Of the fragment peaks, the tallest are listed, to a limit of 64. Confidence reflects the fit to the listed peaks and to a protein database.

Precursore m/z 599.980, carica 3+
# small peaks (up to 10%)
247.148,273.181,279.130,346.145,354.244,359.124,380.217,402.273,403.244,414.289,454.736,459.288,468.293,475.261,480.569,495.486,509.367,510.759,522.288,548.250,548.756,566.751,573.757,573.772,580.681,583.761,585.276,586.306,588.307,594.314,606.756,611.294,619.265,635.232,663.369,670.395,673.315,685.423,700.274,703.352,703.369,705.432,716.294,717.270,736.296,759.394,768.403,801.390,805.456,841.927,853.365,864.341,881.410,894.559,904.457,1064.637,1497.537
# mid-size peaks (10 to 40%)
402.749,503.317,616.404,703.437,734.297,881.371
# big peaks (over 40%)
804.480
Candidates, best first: {"VFENEDFLTSLTALAK": "confident"}
Modified residues: none; Explained intensity: 62%; Backbone bonds with an ion: 9 of 15; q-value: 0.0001
Peak assignments: y8 (804.48); y7 (703.44); b7 (881.37); b6 (734.30); y8(2+) (402.75); y6 (616.40); y5 (503.32); precursor-NH3(3+) (594.31); b7-NH3 (864.34); y9(2+) (459.29); internal NED (359.12); y7-H2O (685.42); y13-NH3(2+) (703.37); b6-H2O (716.29); b6-NH3 (717.27); y4 (402.27); b2 (247.15); y10 (1064.64); b5 (619.27)

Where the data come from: Material from Bos taurus was analysed. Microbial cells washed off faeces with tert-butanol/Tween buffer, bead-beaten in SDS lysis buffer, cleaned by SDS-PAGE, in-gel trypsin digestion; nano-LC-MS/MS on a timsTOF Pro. Sample conditions: material: feces; setting: rewilded free-ranging herd, forest and coastal foraging; extract: microbial cell protein, in-gel tryptic digest. The digesting enzyme was trypsin. The instrument in this experiment was timsTOF Pro.